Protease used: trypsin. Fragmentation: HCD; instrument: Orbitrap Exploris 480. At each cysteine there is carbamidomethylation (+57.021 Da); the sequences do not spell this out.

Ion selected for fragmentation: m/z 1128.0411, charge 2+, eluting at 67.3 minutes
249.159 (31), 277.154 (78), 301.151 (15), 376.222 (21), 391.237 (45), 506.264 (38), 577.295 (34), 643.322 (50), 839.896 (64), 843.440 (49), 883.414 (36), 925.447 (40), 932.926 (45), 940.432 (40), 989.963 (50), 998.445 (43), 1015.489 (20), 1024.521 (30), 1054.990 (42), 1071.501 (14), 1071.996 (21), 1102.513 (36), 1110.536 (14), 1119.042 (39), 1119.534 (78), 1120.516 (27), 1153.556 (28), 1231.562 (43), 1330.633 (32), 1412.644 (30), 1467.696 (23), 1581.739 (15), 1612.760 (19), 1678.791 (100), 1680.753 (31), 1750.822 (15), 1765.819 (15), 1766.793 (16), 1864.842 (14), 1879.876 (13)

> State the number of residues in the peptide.
21 residues in total.

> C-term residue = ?
Lysine, K.

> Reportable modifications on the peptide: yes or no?
No modifications to list.

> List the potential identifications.
IYVNSPGGHVESGDSIHDMIK (99%)

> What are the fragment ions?
ion	m/z
y3	391.237
y4	506.264
y5	643.322
y7	843.440
y9	1015.489
y10	1102.513
y11	1231.562
y12	1330.633
y13	1467.696
y15	1581.739
y16	1678.791
y16 2+	839.896
y17	1765.819
y17 2+	883.414
y18	1879.876
y18 2+	940.432
y19 2+	989.963
y20 2+	1071.501
b2	277.154
b3	376.222
b5	577.295
b9	925.447
b10	1024.521
b11	1153.556
b14	1412.644
b16	1612.760
b18	1864.842
b18 2+	932.926
b19 2+	998.445
b20 2+	1054.990
a2	249.159
precursor-H2O 2+	1119.042
precursor-NH3 2+	1119.534
internal VNS	301.151
y20 2+ isotope	1071.996

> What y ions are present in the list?
y3, y4, y5, y7, y9, y10, y11, y12, y13, y15, y16, y17, y18, y19 and y20.

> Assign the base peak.
The ion observed at m/z 1678.791 is y16. It represents the last 16 residues (PGGHVESGDSIHDMIK), charge 1+.